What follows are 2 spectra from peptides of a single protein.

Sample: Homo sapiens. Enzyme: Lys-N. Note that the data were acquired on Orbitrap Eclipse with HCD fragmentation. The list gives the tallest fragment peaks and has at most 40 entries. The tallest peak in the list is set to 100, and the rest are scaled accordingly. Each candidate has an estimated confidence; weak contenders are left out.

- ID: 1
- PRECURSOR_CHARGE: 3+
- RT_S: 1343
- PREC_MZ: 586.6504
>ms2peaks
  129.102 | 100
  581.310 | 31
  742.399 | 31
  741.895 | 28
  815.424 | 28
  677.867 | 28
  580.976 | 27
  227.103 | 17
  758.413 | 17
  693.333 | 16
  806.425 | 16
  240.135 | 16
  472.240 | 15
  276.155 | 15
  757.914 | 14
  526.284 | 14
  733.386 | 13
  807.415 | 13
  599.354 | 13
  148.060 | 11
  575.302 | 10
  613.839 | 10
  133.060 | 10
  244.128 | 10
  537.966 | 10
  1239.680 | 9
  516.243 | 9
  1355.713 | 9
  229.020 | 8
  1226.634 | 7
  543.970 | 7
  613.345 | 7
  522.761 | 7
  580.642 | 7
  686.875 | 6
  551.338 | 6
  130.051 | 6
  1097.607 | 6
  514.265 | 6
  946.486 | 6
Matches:
* KDLEQKDRVLEQKE	0.99
Fragment matches: 581.310: precursor-NH3(3+) iso1, 742.399: b6, 741.895: b12(2+), 815.424: y13(2+), 677.867: b11(2+), 580.976: precursor-NH3(3+), 227.103: b2-NH3, 758.413: y12(2+) iso1, 806.425: y13-H2O(2+), 276.155: y2, 757.914: y12(2+), 733.386: b12-NH3(2+), 148.060: y1, 244.128: b2, 613.345: b10(2+), 580.642: precursor-H2O(3+), 130.051: y1-H2O

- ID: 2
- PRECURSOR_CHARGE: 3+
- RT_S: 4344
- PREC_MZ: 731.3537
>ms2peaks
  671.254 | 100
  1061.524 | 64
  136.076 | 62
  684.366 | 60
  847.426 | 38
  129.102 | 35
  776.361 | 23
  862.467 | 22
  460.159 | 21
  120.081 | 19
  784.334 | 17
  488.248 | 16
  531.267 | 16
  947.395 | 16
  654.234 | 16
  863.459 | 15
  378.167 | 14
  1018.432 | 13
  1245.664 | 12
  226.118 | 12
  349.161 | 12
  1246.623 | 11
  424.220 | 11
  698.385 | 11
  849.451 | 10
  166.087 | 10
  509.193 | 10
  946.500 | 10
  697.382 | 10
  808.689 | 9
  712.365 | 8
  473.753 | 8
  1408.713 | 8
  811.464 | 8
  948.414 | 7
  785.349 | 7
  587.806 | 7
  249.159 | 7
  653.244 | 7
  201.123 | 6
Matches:
* KGSSGAPVYVDLAYIPNHC(cam)SG	0.99
Fragment matches: 671.254: y6, 1061.524: b11, 136.076: imm. Y, 684.366: b8, 847.426: b9, 460.159: y4, 784.334: y7, 488.248: b6, 531.267: b11(2+), 947.395: y8, 654.234: y6-NH3, 378.167: internal YVD, 1018.432: y9, 1245.664: b13, 226.118: internal GAP, 349.161: internal PNH, 424.220: b9(2+), 509.193: internal PNHC(cam), 946.500: b10, 473.753: b10(2+), 1408.713: b14, 587.806: b12(2+), 653.244: y6-H2O

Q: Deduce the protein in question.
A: Microtubule-associated protein 1A (MAP1A, P78559).